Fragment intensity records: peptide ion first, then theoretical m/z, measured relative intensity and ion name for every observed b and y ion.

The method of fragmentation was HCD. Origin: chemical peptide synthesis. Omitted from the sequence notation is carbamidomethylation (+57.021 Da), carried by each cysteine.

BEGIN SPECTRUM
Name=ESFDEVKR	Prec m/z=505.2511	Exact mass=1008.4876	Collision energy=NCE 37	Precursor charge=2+
m/z 175.119, h 61, ann y1 | m/z 217.082, h 14, ann b2 | m/z 266.166, h 4, ann y4++ | m/z 303.214, h 37, ann y2
m/z 323.680, h 20, ann y5++ | m/z 397.214, h 29, ann y6++ | m/z 402.282, h 52, ann y3 | m/z 440.730, h 19, ann y7++
m/z 479.177, h 2, ann b4 | m/z 531.325, h 70, ann y4 | m/z 646.352, h 100, ann y5 | m/z 793.420, h 40, ann y6
m/z 880.452, h 13, ann y7
END SPECTRUM

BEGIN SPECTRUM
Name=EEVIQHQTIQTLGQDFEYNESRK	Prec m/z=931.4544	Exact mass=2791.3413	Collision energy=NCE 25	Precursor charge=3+
m/z 147.113, h 7, ann y1 | m/z 259.092, h 73, ann b2 | m/z 358.161, h 100, ann b3 | m/z 390.246, h 40, ann y3
m/z 398.701, h 20, ann y6++ | m/z 463.222, h 13, ann y7++ | m/z 471.245, h 33, ann b4 | m/z 519.289, h 13, ann y4
m/z 536.757, h 73, ann y8++ | m/z 594.270, h 20, ann y9++ | m/z 599.304, h 20, ann b5 | m/z 603.809, h 33, ann b10++
m/z 633.331, h 40, ann y5 | m/z 654.333, h 60, ann b11++ | m/z 658.299, h 20, ann y10++ | m/z 686.810, h 80, ann y11++
m/z 710.875, h 7, ann b12++ | m/z 736.362, h 40, ann b6 | m/z 739.386, h 13, ann b13++ | m/z 743.352, h 27, ann y12++
m/z 793.876, h 47, ann y13++ | m/z 796.395, h 80, ann y6 | m/z 803.415, h 13, ann b14++ | m/z 857.905, h 27, ann y14++
m/z 860.929, h 13, ann b15++ | m/z 864.421, h 40, ann b7 | m/z 914.447, h 40, ann y15++ | m/z 964.971, h 27, ann y16++
m/z 965.469, h 93, ann b8 | m/z 1029.000, h 33, ann y17++ | m/z 1072.506, h 67, ann y8 | m/z 1078.553, h 53, ann b9
m/z 1097.530, h 87, ann y18++ | m/z 1161.559, h 40, ann y19++ | m/z 1187.533, h 53, ann y9 | m/z 1206.611, h 33, ann b10
m/z 1218.101, h 20, ann y20++ | m/z 1307.659, h 20, ann b11 | m/z 1315.591, h 33, ann y10 | m/z 1372.613, h 100, ann y11
m/z 1420.743, h 13, ann b12 | m/z 1477.765, h 13, ann b13 | m/z 1485.697, h 13, ann y12 | m/z 1586.745, h 13, ann y13
END SPECTRUM

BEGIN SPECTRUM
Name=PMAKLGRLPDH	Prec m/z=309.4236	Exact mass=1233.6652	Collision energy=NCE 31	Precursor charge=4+
m/z 156.077, h 100, ann y1 | m/z 214.620, h 2, ann b4++ | m/z 229.101, h 39, ann b2 | m/z 271.104, h 13, ann y2
m/z 300.138, h 24, ann b3 | m/z 319.174, h 1, ann y5++ | m/z 336.198, h 3, ann y9+++ | m/z 347.685, h 52, ann y6++
m/z 368.156, h 18, ann y3 | m/z 377.723, h 2, ann b7++ | m/z 379.878, h 4, ann y10+++ | m/z 404.227, h 37, ann y7++
m/z 428.233, h 2, ann b4 | m/z 468.275, h 8, ann y8++ | m/z 481.241, h 5, ann y4 | m/z 503.793, h 8, ann y9++
m/z 540.305, h 12, ann b10++ | m/z 694.363, h 19, ann y6 | m/z 807.447, h 21, ann y7
END SPECTRUM

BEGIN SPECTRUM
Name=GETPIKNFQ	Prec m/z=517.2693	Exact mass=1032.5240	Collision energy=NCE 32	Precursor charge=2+
m/z 147.076, h 43, ann y1 | m/z 187.071, h 85, ann b2 | m/z 288.119, h 21, ann b3 | m/z 294.145, h 12, ann y2
m/z 373.713, h 100, ann y6++ | m/z 408.188, h 5, ann y3 | m/z 424.237, h 13, ann y7++ | m/z 536.283, h 54, ann y4
m/z 649.367, h 33, ann y5 | m/z 740.394, h 5, ann b7 | m/z 746.420, h 91, ann y6 | m/z 847.467, h 14, ann y7
m/z 887.462, h 4, ann b8
END SPECTRUM

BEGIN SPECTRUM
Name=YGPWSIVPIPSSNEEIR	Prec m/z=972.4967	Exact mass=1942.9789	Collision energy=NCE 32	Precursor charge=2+
m/z 175.119, h 2, ann y1 | m/z 288.203, h 3, ann y2 | m/z 318.145, h 2, ann b3 | m/z 504.224, h 2, ann b4
m/z 704.340, h 2, ann b6 | m/z 803.409, h 2, ann b7 | m/z 931.448, h 18, ann y8 | m/z 1044.532, h 3, ann y9
m/z 1141.585, h 100, ann y10 | m/z 1240.653, h 28, ann y11 | m/z 1353.737, h 8, ann y12 | m/z 1440.769, h 7, ann y13
m/z 1626.849, h 1, ann y14
END SPECTRUM

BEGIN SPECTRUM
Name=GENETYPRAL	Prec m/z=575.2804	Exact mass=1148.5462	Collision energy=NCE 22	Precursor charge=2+
m/z 132.102, h 6, ann y1 | m/z 187.071, h 16, ann b2 | m/z 203.139, h 4, ann y2 | m/z 301.114, h 12, ann b3
m/z 359.240, h 6, ann y3 | m/z 430.157, h 17, ann b4 | m/z 456.293, h 100, ann y4 | m/z 482.248, h 21, ann y8++
m/z 531.205, h 13, ann b5 | m/z 619.356, h 51, ann y5 | m/z 694.268, h 19, ann b6 | m/z 720.404, h 62, ann y6
m/z 849.446, h 19, ann y7 | m/z 947.422, h 4, ann b8 | m/z 963.489, h 17, ann y8
END SPECTRUM

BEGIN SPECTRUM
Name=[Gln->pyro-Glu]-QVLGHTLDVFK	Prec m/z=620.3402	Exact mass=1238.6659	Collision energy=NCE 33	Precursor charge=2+
m/z 147.113, h 75, ann y1 | m/z 211.108, h 2, ann b2 | m/z 294.181, h 75, ann y2 | m/z 324.192, h 14, ann b3
m/z 381.213, h 2, ann b4 | m/z 393.250, h 36, ann y3 | m/z 424.219, h 1, ann b8++ | m/z 430.237, h 36, ann y7++
m/z 458.748, h 28, ann y8++ | m/z 508.277, h 14, ann y4 | m/z 515.290, h 22, ann y9++ | m/z 518.272, h 39, ann b5
m/z 564.824, h 1, ann y10++ | m/z 619.320, h 34, ann b6 | m/z 621.361, h 17, ann y5 | m/z 722.408, h 49, ann y6
m/z 732.404, h 11, ann b7 | m/z 847.431, h 100, ann b8 | m/z 859.467, h 13, ann y7 | m/z 916.489, h 20, ann y8
m/z 946.499, h 41, ann b9 | m/z 1029.573, h 3, ann y9 | m/z 1093.568, h 9, ann b10
END SPECTRUM

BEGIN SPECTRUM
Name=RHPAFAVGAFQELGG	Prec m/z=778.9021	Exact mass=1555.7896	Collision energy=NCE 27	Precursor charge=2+
m/z 133.061, h 4, ann y2 | m/z 246.145, h 8, ann y3 | m/z 294.167, h 16, ann b2 | m/z 375.187, h 3, ann y4
m/z 390.219, h 2, ann b7++ | m/z 418.730, h 10, ann b8++ | m/z 454.248, h 15, ann b9++ | m/z 462.257, h 7, ann b4
m/z 503.246, h 3, ann y5 | m/z 527.783, h 8, ann b10++ | m/z 591.812, h 28, ann b11++ | m/z 609.326, h 8, ann b5
m/z 650.314, h 2, ann y6 | m/z 656.333, h 100, ann b12++ | m/z 680.363, h 10, ann b6 | m/z 712.875, h 24, ann b13++
m/z 741.386, h 10, ann b14++ | m/z 779.431, h 52, ann b7 | m/z 836.453, h 6, ann b8 | m/z 877.441, h 2, ann y9
m/z 907.490, h 23, ann b9 | m/z 1054.558, h 17, ann b10 | m/z 1182.617, h 9, ann b11 | m/z 1263.637, h 3, ann y13
m/z 1311.659, h 13, ann b12
END SPECTRUM

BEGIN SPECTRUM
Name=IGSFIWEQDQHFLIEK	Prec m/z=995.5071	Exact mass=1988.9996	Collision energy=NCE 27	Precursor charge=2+
m/z 147.113, h 8, ann y1 | m/z 171.113, h 2, ann b2 | m/z 258.145, h 24, ann b3 | m/z 276.155, h 25, ann y2
m/z 389.239, h 23, ann y3 | m/z 405.213, h 45, ann b4 | m/z 502.324, h 16, ann y4 | m/z 518.297, h 18, ann b5
m/z 643.822, h 2, ann y10++ | m/z 649.392, h 16, ann y5 | m/z 671.315, h 2, ann b11++ | m/z 704.377, h 9, ann b6
m/z 736.862, h 23, ann y11++ | m/z 744.849, h 8, ann b12++ | m/z 786.451, h 13, ann y6 | m/z 793.404, h 21, ann y12++
m/z 801.391, h 9, ann b13++ | m/z 833.419, h 9, ann b7 | m/z 857.933, h 2, ann b14++ | m/z 866.938, h 16, ann y13++
m/z 910.454, h 15, ann y14++ | m/z 914.509, h 18, ann y7 | m/z 922.454, h 8, ann b15++ | m/z 938.965, h 19, ann y15++
m/z 961.478, h 2, ann b8 | m/z 1029.536, h 21, ann y8 | m/z 1076.505, h 7, ann b9 | m/z 1157.595, h 31, ann y9
m/z 1204.563, h 2, ann b10 | m/z 1286.638, h 55, ann y10 | m/z 1341.622, h 11, ann b11 | m/z 1472.717, h 100, ann y11
m/z 1488.691, h 10, ann b12 | m/z 1585.801, h 14, ann y12 | m/z 1601.775, h 16, ann b13 | m/z 1714.859, h 15, ann b14
m/z 1843.901, h 2, ann b15
END SPECTRUM

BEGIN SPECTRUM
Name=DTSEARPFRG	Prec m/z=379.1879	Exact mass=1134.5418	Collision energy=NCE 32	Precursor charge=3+
m/z 217.082, h 21, ann b2 | m/z 316.685, h 4, ann y5++ | m/z 352.204, h 63, ann y6++ | m/z 379.209, h 17, ann y3
m/z 416.725, h 29, ann y7++ | m/z 460.241, h 100, ann y8++ | m/z 476.262, h 46, ann y4 | m/z 510.765, h 13, ann y9++
END SPECTRUM